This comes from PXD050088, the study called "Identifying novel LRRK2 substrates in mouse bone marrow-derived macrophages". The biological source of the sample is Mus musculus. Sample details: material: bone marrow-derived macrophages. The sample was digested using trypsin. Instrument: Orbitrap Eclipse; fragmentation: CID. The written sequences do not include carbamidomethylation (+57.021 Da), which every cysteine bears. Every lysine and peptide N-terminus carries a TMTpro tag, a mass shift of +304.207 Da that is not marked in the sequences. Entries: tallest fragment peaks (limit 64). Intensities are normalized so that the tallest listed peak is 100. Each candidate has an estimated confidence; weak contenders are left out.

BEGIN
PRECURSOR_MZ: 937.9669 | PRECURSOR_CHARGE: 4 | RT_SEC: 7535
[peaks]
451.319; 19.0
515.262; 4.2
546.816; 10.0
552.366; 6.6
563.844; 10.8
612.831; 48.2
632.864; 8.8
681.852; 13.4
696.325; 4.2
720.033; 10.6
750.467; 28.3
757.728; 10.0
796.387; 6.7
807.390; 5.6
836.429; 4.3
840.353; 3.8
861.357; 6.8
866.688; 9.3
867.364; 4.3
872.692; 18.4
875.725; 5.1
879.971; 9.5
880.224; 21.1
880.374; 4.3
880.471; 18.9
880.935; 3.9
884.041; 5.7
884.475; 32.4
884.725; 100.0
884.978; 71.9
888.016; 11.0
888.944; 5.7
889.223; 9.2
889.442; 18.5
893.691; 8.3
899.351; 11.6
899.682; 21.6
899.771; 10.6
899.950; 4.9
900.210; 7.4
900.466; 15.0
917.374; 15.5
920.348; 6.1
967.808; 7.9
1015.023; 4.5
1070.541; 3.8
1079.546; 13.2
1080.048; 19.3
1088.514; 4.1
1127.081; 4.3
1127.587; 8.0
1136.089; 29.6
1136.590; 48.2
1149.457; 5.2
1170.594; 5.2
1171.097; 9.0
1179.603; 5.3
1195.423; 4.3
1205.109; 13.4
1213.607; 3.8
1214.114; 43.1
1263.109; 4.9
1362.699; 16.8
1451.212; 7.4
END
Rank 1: HQVRTPS(ph)PLALEDTVELSS(ph)PPLS(ph)PTTK
Probability: 60%
Alternatives: HQVRT(ph)PSPLALEDTVELSS(ph)PPLS(ph)PTTK - 15%
Same sequence; the site is what is uncertain.
Fragment assignments, assuming the first:
451.319: y1
546.816: b7-H3PO4++
552.366: y2
563.844: y8-H3PO4++
612.831: y8++
696.325: y9++
720.033: b16+++
750.467: y4
757.728: b17+++
796.387: y11++
1015.023: b15++
1070.541: b16-H2O++
1079.546: b16++
1080.048: b16++ 13C
1127.081: b17-H2O++
1127.587: b17-H2O++ 13C
1136.089: b17++
1136.590: b17++ 13C
1170.594: b18-H2O++
1171.097: b18-NH3++
1179.603: b18++
1214.114: b19-H3PO4++
1263.109: b19++
1451.212: b23-H3PO4++